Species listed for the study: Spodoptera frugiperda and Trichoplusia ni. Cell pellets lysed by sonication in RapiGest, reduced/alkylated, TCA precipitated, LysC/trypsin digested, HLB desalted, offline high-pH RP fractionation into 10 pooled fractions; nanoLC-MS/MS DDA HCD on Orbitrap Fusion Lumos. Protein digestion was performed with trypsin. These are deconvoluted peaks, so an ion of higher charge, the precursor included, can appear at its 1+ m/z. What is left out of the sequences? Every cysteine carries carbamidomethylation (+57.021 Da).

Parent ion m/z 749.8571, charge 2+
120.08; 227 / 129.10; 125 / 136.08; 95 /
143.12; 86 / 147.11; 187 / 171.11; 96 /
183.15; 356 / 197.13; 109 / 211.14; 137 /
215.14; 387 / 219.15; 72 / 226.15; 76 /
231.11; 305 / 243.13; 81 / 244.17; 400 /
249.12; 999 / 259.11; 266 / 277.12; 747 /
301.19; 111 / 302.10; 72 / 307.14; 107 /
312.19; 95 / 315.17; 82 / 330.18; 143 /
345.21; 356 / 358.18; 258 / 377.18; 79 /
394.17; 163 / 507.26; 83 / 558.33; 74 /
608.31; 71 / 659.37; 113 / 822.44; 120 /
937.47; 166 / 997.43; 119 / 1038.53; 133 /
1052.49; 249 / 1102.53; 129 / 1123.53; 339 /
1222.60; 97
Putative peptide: EFVADDYTNVTPK
Probability: 99%
Other candidates: none
PTMs: none
Molecular formula: C67H99N15O24
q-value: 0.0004
Measured neutral mass: 1497.700 Da
Stretches of unproven order: E1-F2, N9-V10
Fragment annotation:
mz,ion
120.08,imm F
129.10,y1-H2O
136.08,imm Y
143.12,internal VA-CO
147.11,y1
171.11,internal VA
226.15,y2-H2O
244.17,y2
249.12,a2
259.11,b2-H2O
277.12,b2
302.10,internal ADD
315.17,internal TNV
345.21,y3
358.18,b3-H2O
558.33,y5
659.37,y6
822.44,y7
937.47,y8
1052.49,y9
1123.53,y10
1222.60,y11